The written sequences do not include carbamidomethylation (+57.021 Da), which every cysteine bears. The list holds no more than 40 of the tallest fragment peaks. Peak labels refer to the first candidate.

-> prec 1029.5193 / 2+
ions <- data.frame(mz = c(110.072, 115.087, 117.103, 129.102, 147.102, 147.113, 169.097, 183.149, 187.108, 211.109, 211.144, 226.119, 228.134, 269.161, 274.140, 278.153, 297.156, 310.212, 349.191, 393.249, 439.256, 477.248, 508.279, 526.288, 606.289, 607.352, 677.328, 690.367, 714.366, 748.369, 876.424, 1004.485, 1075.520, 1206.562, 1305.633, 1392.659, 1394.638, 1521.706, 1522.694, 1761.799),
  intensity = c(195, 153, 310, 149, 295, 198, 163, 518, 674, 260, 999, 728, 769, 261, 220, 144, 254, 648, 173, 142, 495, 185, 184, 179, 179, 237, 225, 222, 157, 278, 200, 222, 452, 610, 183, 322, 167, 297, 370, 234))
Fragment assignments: 129.102 is y1-H2O | 147.113 is y1 | 211.109 is b2-NH3 | 228.134 is b2 | 278.153 is y2 | 310.212 is internal-PLV | 349.191 is y3 | 439.256 is internal-PLVE | 477.248 is y4 | 526.288 is internal-PLVES | 606.289 is y5 | 677.328 is y6 | 748.369 is y7 | 876.424 is y8 | 1004.485 is y9 | 1075.520 is y10 | 1206.562 is y11 | 1305.633 is y12 | 1392.659 is y13 | 1521.706 is y14
Top candidate: VQPLVESVMAQQAAEQAMK - 99%
Modifications: none
Molecular formula: C87H148N24O29S2
Precursor error: -2.2 ppm
Explained intensity: 49%
Bonds covered: 15 of 18

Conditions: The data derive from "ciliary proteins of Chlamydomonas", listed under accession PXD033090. The sample was obtained from Chlamydomonas reinhardtii. Conditions of this sample: strain: 21gr (CC-1690, mt+); genotype: wild type; material: cilia. Digest: trypsin. Fragmentation by HCD; spectra measured on Q Exactive HF.